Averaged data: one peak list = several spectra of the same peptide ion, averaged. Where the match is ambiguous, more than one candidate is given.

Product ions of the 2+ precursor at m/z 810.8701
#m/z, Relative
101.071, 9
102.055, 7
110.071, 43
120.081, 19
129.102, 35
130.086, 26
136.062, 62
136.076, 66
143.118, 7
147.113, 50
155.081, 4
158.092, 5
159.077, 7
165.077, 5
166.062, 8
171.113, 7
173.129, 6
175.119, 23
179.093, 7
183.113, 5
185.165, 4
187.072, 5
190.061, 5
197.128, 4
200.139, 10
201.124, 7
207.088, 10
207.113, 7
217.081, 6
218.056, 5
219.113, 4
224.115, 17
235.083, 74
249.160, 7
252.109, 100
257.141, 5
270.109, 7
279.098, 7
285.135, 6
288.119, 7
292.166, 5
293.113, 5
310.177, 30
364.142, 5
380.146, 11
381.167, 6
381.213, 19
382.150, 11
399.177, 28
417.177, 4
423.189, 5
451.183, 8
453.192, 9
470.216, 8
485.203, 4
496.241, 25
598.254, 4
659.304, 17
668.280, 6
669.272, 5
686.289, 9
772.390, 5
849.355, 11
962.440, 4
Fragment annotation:
147.113: y1
310.177: y2
381.213: y3
496.241: y4
659.304: y5
772.390: y6
252.109: b2
399.177: b3
470.216: b4
686.289: b6
849.355: b7
962.440: b8
129.102: y1-H2O
130.086: y1-NH3
292.166: y2-H2O
235.083: b2-NH3
381.167: b3-H2O
382.150: b3-NH3
453.192: b4-NH3
668.280: b6-H2O
224.115: a2
159.077: int(AS)
187.072: int(N[Deamidated]A)
217.081: int(SE)
219.113: int(FA)
257.141: int(HF-CO)
270.109: int(ASE-H2O)
279.098: int(YN[Deamidated])
285.135: int(HF)
288.119: int(ASE)
293.113: int(EY)
380.146: int(SEY)
451.183: int(ASEY)
102.055: immonium E
110.071: immonium H
120.081: immonium F
136.076: immonium Y
669.272: b6-H2O 13C
Peptide: NHFASEYIYN[Deamidated]AYK
Estimated probability: 99%
PTMs: deamidation on N10; Elemental formula: C76H101N17O23; Explained intensity: 76%; Cleavages seen: 10 of 12; Species: Escherichia coli; Residues the ladder does not order: N1-H2, S5-E6

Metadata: The sample material stems from Escherichia coli. Fragmentation was carried out by HCD.